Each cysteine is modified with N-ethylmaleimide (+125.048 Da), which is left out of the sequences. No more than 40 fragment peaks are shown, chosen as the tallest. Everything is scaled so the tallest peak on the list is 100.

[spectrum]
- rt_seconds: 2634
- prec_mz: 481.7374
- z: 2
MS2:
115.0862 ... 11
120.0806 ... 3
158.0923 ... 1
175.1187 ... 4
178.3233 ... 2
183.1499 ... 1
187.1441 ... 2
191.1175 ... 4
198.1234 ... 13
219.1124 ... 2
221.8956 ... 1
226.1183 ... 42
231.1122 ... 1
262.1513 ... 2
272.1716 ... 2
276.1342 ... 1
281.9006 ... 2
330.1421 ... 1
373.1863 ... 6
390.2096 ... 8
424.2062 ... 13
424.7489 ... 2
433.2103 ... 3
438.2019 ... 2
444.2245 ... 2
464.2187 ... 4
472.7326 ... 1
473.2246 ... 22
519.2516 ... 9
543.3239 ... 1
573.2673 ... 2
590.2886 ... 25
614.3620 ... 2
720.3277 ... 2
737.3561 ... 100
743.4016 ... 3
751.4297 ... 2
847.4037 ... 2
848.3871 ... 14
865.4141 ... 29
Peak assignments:
- 175.12: y1
- 262.15: y2
- 390.21: y3
- 519.25: y4
- 590.29: y5
- 737.36: y6
- 865.41: y7
- 433.21: y7^2
- 226.12: b2
- 373.19: b3
- 444.22: b4
- 573.27: b5
- 158.09: y1-NH3
- 720.33: y6-NH3
- 847.40: y7-H2O
- 848.39: y7-NH3
- 424.21: y7-H2O^2
- 198.12: a2
- 472.73: precursor-H2O^2
- 473.22: precursor-NH3^2
- 191.12: int FA-CO
- 219.11: int FA
- 276.13: int QF
- 120.08: imm F
Putative peptide: PQFAEQSR
Confidence: 99%
Modifications: none; Formula: C41H63N13O14; Error: -1.6 ppm; Explained intensity: 89%; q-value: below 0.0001; Observed mass: 961.460 Da; Cleavage: one end was not made by the enzyme; Order not fixed by the main ion series: none

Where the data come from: The study covers Yarrowia lipolytica and Rhodotorula toruloides. Conditions of this sample: strain: IFO0880; material: cells; method: label-free data-dependent acquisition, Orbitrap Fusion Lumos. Cleaved with trypsin. The peptide ions were fragmented by HCD.